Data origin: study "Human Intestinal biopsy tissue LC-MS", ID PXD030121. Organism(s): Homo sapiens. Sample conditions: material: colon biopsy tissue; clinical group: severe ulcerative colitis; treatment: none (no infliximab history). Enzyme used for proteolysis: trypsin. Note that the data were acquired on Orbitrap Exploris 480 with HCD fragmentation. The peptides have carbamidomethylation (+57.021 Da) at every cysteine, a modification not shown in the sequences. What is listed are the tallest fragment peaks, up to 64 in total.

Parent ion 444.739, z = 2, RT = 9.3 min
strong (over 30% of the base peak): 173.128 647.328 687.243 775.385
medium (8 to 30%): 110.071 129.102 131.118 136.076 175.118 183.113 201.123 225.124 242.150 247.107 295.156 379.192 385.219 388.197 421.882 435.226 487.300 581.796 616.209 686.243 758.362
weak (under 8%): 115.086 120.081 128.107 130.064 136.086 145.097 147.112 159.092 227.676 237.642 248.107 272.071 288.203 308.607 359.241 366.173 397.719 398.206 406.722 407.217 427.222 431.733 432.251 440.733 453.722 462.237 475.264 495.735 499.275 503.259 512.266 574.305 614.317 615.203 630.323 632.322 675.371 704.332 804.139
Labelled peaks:
y1: 175.118
y2: 288.203
y3: 359.241
y4: 487.300
y5: 647.328
y6: 775.385
y6 2+: 388.197
b2: 242.150
y6-NH3: 758.362
b2-NH3: 225.124
Best hit: IQCQAIR (prob. 99%)
Modifications: only the fixed ones; Chemical formula: C36H65N13O11S; Matched intensity: 34%; Backbone bonds with an ion: 6 of 6; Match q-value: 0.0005; Protein: Immunoglobulin alpha Fc receptor (FCAR, P24071); Taxon: Homo sapiens; Precursor neutral mass: 887.463 Da; Order taken from the database: none